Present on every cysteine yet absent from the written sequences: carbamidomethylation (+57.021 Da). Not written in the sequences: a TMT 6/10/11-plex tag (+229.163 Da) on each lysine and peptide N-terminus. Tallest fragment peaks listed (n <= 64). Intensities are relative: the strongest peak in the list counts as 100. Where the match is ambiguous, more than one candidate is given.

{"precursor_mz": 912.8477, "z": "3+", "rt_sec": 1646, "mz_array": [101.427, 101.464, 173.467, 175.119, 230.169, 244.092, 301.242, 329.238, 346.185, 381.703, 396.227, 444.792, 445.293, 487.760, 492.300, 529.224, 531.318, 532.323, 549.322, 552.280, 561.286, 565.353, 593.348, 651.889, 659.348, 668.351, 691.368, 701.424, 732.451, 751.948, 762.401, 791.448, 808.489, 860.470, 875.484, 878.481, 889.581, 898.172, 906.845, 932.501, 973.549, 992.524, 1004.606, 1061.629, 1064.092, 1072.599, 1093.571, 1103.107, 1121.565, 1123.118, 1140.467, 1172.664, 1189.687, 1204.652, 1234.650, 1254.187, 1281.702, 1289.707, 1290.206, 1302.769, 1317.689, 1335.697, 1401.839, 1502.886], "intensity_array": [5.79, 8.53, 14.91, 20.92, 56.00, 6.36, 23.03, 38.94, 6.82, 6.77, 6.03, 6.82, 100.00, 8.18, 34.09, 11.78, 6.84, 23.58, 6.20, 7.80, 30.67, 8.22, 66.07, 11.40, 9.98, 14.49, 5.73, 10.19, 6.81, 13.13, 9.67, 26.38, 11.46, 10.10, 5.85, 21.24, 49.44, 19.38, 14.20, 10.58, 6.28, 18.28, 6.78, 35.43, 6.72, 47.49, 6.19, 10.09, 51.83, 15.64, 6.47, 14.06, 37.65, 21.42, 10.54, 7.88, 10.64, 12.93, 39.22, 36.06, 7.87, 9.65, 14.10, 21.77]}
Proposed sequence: VYTPTSNEITVLQGDKPIFR [very high, 99%]
PTMs: only the fixed ones
Molecular formula: C119[13C]8H204N28[15N]2O36
Calculated mass: 2735.5264 Da
Error: -1.9 ppm
Intensity explained: 79%
Bond coverage: 16 of 19
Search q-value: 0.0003
Residues the ladder does not order: P4-T5, P17-F19
Fragment annotation: {"445.293": "y5²⁺", "593.348": "b3", "230.169": "tag ion", "1121.565": "b8", "889.581": "y5", "1072.599": "y17²⁺", "329.238": "b1", "1189.687": "y8", "1302.769": "y9", "1061.629": "y7", "492.300": "b2", "791.448": "b5", "532.323": "y4", "301.242": "a1", "1502.886": "y11", "1204.652": "y19²⁺", "878.481": "b6", "175.119": "y1", "992.524": "b7", "1123.118": "y18²⁺", "906.845": "parent-H2O³⁺", "1401.839": "y10", "1172.664": "y8-NH3", "751.948": "y11²⁺", "529.224": "internal-PTSNE", "808.489": "y12²⁺", "651.889": "y9²⁺", "1281.702": "b19²⁺", "1234.650": "b9", "701.424": "y10²⁺", "860.470": "b6-H2O", "1103.107": "b16²⁺", "1335.697": "b10", "565.353": "a3", "1317.689": "b10-H2O", "531.318": "y7²⁺", "1004.606": "y6", "1064.092": "y17-NH3²⁺", "244.092": "internal-NE", "973.549": "y15²⁺", "1093.571": "a8"}

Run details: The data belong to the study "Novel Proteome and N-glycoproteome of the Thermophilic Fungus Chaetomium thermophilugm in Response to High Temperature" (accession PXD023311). This one is from Thermochaetoides thermophila. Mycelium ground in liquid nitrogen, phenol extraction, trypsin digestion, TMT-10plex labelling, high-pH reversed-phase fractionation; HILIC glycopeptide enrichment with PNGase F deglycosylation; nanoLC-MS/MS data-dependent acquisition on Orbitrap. The sample: strain: CGMCC 3.17990; material: mycelium; medium: CCM medium; time: 3 days growth; temperature: 30, 50 and 55 °C mixed in one TMT set; fraction: 17. Protease used: trypsin. Fragment spectra were generated by HCD and measured on Q Exactive Plus.